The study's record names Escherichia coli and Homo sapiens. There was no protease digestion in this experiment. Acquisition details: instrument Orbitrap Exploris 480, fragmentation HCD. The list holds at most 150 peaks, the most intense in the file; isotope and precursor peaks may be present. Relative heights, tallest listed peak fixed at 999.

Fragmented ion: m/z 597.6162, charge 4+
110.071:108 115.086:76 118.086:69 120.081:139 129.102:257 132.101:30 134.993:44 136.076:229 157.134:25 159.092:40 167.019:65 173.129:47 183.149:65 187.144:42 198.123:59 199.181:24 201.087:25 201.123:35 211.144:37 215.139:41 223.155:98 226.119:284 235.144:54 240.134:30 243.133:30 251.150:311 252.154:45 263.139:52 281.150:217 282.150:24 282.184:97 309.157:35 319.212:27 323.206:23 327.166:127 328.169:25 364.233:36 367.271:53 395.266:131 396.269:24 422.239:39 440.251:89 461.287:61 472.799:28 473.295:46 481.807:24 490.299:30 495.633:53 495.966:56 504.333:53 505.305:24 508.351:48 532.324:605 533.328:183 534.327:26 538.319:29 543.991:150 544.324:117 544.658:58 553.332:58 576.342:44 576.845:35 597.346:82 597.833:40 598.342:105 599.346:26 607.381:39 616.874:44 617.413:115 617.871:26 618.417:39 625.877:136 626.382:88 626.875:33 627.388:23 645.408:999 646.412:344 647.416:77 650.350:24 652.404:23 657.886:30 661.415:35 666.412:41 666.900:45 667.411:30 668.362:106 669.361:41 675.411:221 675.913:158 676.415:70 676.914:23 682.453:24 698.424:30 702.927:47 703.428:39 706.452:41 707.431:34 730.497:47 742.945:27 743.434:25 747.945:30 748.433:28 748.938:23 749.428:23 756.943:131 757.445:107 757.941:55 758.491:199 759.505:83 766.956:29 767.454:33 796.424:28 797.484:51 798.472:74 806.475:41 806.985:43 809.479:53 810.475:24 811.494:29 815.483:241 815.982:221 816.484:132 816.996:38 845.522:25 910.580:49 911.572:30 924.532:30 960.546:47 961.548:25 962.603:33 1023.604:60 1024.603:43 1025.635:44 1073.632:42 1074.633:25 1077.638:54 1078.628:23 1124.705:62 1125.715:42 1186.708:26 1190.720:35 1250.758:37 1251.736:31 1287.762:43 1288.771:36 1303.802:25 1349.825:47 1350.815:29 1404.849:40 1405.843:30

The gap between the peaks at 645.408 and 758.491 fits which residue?
Between the peaks lies a gap of 113.083, matching leucine or isoleucine (L/I), for which the residue mass is 113.084.

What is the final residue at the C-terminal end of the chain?
Valine (V)

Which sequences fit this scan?
1. HLPLALLPQTLLDQKVKVVYV 99%

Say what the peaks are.
| m/z | ion |
|---|---|
| 110.071 | imm(H) |
| 118.086 | y1 |
| 136.076 | imm(Y) |
| 183.149 | int. LP-CO |
| 187.144 | int. TL-CO |
| 198.123 | int. PQ-CO |
| 211.144 | int. LP |
| 215.139 | int. TL |
| 223.155 | a2 |
| 226.119 | int. PQ |
| 251.150 | b2 |
| 252.154 | b2 M+1 |
| 263.139 | y2-H2O |
| 281.150 | y2 |
| 282.150 | y2 M+1 |
| 282.184 | int. PLA |
| 309.157 | int. PQT-H2O |
| 323.206 | b6²⁺ |
| 327.166 | int. PQT |
| 328.169 | int. PQT M+1 |
| 395.266 | int. LPLA |
| 396.269 | int. LPLA M+1 |
| 440.251 | int. LPQT |
| 461.287 | b4 |
| 473.295 | y8-NH3²⁺ |
| 481.807 | y8²⁺ |
| 490.299 | int. KVVY |
| 504.333 | a5 |
| 508.351 | int. PLALL |
| 532.324 | b5 |
| 533.328 | b5 M+1 |
| 534.327 | b5 M+2 |
| 543.991 | y14³⁺ |
| 544.324 | y14³⁺ M+1 |
| 544.658 | y14³⁺ M+2 |
| 553.332 | int. PQTLL |
| 607.381 | y5 |
| 617.413 | a6 |
| 618.417 | a6 M+1 |
| 645.408 | b6 |
| 646.412 | b6 M+1 |
| 647.416 | b6 M+2 |
| 652.404 | y11²⁺ |
| 668.362 | int. PQTLLD |
| 669.361 | int. PQTLLD M+1 |
| 702.927 | y12²⁺ |
| 703.428 | y12²⁺ M+1 |
| 706.452 | y6 |
| 730.497 | a7 |
| 758.491 | b7 |
| 766.956 | y13²⁺ |
| 767.454 | y13²⁺ M+1 |
| 806.475 | y14-H2O²⁺ |
| 815.483 | y14²⁺ |
| 815.982 | y14²⁺ M+1 |
| 816.484 | y14²⁺ M+2 |
| 962.603 | y8 |
| 1077.638 | y9 |
| 1190.720 | y10 |
| 1303.802 | y11 |
| 1404.849 | y12 |
| 1405.843 | y12 M+1 |

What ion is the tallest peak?
The peak at m/z 645.408 is the ion b6, which here means the first 6 residues (HLPLAL), charge 1+.

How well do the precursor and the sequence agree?
Compared with the calculated m/z (597.6161), the error amounts to +0.2 ppm.

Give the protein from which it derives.
Sulfotransferase 1A1 (SULT1A1, P50225, Homo sapiens), residues 108 to 128 (not unique: other genes encoding it, 2).

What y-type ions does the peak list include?
y1, y2, y5, y6, y8, y9, y10, y11, y12, y13 and y14.